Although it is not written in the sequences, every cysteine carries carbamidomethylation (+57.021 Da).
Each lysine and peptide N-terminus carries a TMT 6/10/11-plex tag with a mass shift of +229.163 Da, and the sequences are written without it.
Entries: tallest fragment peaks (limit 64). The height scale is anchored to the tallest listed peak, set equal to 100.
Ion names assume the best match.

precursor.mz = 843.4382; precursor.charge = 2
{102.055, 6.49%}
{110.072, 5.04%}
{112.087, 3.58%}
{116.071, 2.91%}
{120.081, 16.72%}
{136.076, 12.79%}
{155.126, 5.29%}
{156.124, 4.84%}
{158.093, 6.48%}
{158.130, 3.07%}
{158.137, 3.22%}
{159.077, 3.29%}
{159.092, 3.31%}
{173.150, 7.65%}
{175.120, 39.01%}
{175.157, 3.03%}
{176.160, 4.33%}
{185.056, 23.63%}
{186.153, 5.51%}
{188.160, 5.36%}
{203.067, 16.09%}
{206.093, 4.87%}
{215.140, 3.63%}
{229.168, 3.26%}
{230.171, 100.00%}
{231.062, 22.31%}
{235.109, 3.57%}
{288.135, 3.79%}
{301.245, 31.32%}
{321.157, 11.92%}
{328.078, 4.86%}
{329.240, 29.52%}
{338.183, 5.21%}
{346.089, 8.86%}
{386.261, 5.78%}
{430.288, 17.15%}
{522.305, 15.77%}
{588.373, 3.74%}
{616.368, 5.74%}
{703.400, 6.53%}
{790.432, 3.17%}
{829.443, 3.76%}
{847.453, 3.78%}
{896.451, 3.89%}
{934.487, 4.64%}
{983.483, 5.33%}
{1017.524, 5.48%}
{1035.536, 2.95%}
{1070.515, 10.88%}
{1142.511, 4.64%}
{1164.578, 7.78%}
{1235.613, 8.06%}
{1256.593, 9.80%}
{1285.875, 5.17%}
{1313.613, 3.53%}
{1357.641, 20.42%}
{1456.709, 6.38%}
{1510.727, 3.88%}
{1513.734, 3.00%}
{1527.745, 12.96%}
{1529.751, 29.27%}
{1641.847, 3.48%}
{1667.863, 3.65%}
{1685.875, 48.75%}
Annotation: 175.12 = y1 +R; 338.18 = y2 +Y; 522.31 = y4 +AI; 896.45 = y8; 983.48 = y9 +S; 1070.52 = y10 +S; 1256.59 = y11 +W; 1357.64 = y12 +T; 329.24 = b1 +V; 430.29 = b2 +T; 616.37 = b3 +W; 703.40 = b4 +S; 790.43 = b5 +S; 847.45 = b6 +G; 934.49 = b7 +S; 1035.54 = b8 +T; 1164.58 = b9 +E; 1235.61 = b10 +A; 158.09 = y1-NH3; 321.16 = y2-NH3; 829.44 = b6-H2O; 1017.52 = b8-H2O; 301.25 = a1; 588.37 = a3; 1685.88 = parent; 288.14 = internal TW; 102.06 = imm E; 112.09 = imm R-NH3; 136.08 = imm Y; 159.09 = imm W; 230.17 = cleaved tag
Best hit: VTWSSGSTEAIYR
Match confidence: near certain, 99%
Modified residues: only the fixed ones; Formula: C72[13C]4H117N18[15N]O24; Calculated monoisotopic mass: 1684.8623 Da; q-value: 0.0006; From protein: SH3 and PX domain-containing protein 2B (SH3PXD2B, A1X283); Location: 31-43; Order not shown by the fragments: none

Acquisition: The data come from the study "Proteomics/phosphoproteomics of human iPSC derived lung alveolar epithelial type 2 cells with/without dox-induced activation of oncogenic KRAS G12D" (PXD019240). Derived from Homo sapiens. Sample details: strain: iPSC line with NKX2-1 GFP and SFTPC tdTomato reporters; material: iPSC-derived alveolar epithelial type 2 cells; genotype: doxycycline-inducible KRAS G12D in AAVS1; extract: whole proteome; tmt mix: doxycycline vs vehicle. Proteolysis: trypsin. Measured on Q Exactive HF-X. Fragment m/z values are singly charged equivalents where a charge could be assigned, and as recorded otherwise.